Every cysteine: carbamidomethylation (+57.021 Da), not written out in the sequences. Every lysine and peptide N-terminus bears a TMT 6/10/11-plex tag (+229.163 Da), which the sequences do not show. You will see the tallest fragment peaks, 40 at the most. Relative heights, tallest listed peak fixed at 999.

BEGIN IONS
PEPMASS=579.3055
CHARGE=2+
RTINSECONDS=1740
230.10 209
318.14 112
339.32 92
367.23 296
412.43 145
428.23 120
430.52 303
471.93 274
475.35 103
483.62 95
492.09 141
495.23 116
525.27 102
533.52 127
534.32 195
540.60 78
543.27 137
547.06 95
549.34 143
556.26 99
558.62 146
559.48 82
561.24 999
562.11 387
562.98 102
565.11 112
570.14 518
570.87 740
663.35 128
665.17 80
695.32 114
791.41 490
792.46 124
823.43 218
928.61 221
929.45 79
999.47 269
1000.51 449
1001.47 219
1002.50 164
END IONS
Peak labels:
- y5, 663.35
- y6 +Q, 791.41
- b1 +H, 367.23
- b2 +Q, 495.23
- b4 +SL, 695.32
- b5 +Q, 823.43
- b5++, 412.43
- y2-NH3, 318.14
- b3-NH3, 565.11
- a1, 339.32
- precursor-H2O++, 570.14
- y6 M+1, 792.46
Leading candidate: HQSLQCR (95%)
Monoisotopic mass: 1156.5974 Da; Error: -0.8 ppm; Intensity explained: 29%; Bond coverage: 4 of 6; Protein match: Urokinase plasminogen activator surface receptor (PLAUR, Q03405); Species: Homo sapiens; Precursor neutral mass: 1156.596 Da; Residues whose order the peaks leave open: S3-L4, C6-R7

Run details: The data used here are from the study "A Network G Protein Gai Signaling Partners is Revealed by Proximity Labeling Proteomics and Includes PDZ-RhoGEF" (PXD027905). Species of origin: Homo sapiens. Peptides were produced with trypsin as the protease. Which instrument and fragmentation? Orbitrap Fusion and CID. MS2 resolution: low (0.5 m/z tolerance).